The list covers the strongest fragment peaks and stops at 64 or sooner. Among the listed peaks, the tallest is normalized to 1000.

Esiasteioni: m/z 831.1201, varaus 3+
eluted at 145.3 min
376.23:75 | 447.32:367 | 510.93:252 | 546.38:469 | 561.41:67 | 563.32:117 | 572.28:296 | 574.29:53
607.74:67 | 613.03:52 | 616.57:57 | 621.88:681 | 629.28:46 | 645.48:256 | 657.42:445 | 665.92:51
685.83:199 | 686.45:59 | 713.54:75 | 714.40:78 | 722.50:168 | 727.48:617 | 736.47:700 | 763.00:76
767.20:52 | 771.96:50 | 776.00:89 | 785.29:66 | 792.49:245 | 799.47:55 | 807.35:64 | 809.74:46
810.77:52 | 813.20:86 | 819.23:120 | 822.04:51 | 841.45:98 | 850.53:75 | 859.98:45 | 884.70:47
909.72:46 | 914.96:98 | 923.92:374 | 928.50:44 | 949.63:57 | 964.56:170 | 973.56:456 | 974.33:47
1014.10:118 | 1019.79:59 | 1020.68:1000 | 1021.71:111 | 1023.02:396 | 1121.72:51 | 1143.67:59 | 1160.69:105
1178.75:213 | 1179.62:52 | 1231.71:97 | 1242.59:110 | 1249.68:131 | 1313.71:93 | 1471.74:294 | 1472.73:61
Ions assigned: y2 +K[+229.1629]A = 447.32; y3 +V = 546.38; y4 +V = 645.48; y5 +F = 792.49; y7 +PM = 1020.68; y7^2 = 510.93; y8 +T = 1121.72; y8^2 = 561.41; y9 +G = 1178.75; y10 +A = 1249.68; b5 = 799.47; b6 +E = 928.50; b8 +SQ = 1143.67; b8^2 = 572.28; b9 +V = 1242.59; b9^2 = 621.88; b10 +A = 1313.71; b10^2 = 657.42; b11^2 +G = 685.83; b12 +T = 1471.74; b12^2 = 736.47; b14^2 +PM = 850.53; b15^2 +F = 923.92; b16^2 +V = 973.56; b17^2 +V = 1023.02; y9-18 = 1160.69; y10-18 = 1231.71; y11-18^2 = 665.92; b8-18^2 = 563.32; b12-18^2 = 727.48; b13-18^2 = 776.00; b14-18^2 = 841.45; b15-18^2 = 914.96; b16-18^2 = 964.56; b17-18^2 = 1014.10; y7+i = 1021.71; y9+i = 1179.62; b12+i = 1472.73
Possible peptides:
1) [+229.1629]-GHVFEESQVAGTPMFVVK[+229.1629]A	high, 99%
Modified residues: a TMT 6/10/11-plex tag on the N-terminus and a TMT 6/10/11-plex tag on K18
Formula: C108[13C]8H181N25[15N]2O31S
Precursor error: +1.5 ppm
Cleavages seen: 11 of 18
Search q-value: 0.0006
Organism: Homo sapiens
Observed mass: 2490.338 Da
Order not fixed by the main ion series: G1-E5, S7-Q8, P13-M14, K18-A19

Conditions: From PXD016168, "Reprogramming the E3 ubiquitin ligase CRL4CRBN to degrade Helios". The sample analysed here came from Homo sapiens. Sample details: run type: fraction series; strain: Jurkat; material: cells; health: T-cell acute lymphoblastic leukemia cell line; time: 4 hours; tmt channels: vehicle (DMSO) x3, ALV1 1 µM, ALV2 1 µM; fraction: 7. The protease here was trypsin. MS instrument: Orbitrap Fusion Lumos | fragmentation: CID. Low-resolution MS/MS; allow 0.5 m/z on fragment masses.